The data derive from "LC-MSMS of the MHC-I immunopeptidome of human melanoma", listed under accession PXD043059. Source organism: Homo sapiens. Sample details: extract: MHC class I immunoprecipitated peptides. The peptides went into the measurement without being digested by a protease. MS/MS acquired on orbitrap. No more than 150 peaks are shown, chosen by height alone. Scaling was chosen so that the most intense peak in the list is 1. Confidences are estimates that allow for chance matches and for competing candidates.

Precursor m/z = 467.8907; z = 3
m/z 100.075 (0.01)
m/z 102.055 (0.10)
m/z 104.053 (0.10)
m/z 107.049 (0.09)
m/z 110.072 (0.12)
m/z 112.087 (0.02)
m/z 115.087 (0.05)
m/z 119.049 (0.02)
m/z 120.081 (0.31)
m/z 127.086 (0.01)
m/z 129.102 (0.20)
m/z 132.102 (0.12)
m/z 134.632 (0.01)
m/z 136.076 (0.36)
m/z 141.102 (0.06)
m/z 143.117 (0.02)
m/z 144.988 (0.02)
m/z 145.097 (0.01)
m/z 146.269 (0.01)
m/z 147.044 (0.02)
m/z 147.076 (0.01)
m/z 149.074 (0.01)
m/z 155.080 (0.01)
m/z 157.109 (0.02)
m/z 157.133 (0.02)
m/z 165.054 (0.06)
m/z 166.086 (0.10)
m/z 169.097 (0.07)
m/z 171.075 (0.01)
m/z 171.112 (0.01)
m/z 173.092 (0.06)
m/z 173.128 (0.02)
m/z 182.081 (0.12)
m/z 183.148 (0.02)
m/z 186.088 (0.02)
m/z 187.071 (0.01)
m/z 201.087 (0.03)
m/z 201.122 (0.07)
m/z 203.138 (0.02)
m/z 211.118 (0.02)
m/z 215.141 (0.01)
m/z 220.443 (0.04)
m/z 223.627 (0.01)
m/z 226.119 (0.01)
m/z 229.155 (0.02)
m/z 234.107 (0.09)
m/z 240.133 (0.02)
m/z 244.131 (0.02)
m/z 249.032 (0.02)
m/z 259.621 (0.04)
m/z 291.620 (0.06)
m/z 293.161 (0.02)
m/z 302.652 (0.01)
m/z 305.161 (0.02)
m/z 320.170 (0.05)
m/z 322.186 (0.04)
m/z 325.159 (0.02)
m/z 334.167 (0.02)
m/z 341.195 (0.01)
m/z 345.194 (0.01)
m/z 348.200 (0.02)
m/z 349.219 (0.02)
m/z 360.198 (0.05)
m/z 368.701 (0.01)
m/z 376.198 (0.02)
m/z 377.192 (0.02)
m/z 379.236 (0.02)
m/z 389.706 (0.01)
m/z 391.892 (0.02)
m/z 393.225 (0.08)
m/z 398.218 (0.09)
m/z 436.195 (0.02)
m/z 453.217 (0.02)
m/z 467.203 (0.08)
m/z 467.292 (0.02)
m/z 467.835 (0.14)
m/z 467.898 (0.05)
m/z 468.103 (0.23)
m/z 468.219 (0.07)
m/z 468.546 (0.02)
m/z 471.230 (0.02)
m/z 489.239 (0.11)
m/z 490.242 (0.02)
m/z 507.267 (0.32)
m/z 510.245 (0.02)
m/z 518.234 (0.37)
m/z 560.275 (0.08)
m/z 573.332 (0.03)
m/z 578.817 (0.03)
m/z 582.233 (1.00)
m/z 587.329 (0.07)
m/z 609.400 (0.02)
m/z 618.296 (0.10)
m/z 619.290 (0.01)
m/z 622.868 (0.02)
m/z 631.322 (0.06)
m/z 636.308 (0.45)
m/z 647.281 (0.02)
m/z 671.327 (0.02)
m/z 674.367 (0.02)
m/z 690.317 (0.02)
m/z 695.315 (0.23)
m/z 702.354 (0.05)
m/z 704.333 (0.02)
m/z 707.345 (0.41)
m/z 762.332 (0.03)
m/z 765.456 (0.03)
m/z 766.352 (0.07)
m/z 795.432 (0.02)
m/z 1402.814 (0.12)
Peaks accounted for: 582.23 b4, 636.31 y5, 707.35 y6, 518.23 b4-64, 136.08 Imm-Y, 507.27 y4, 120.08 Imm-F, 695.32 b5, 102.06 Imm-E, 166.09 y1, 618.30 y5-18, 104.05 Imm-M, 234.11 b3^2, 393.23 y3, 766.35 b6, 631.32 b5-64, 173.09 int(AE-28), 291.62 b4^2, 320.17 b2, 702.35 b6-64, 322.19 y2, 201.09 int(AE), 112.09 Imm-R-17, 305.16 y2-17, 186.09 int(NA), 690.32 y6-17, 471.23 int(ENAR), 376.20 y3-17
Assignment: RYM[Oxidation]DLAENARF [high]
Mods: oxidation on M3
Species: Homo sapiens
Precursor neutral mass: 1400.650 Da
Order taken from the database: R1-Y2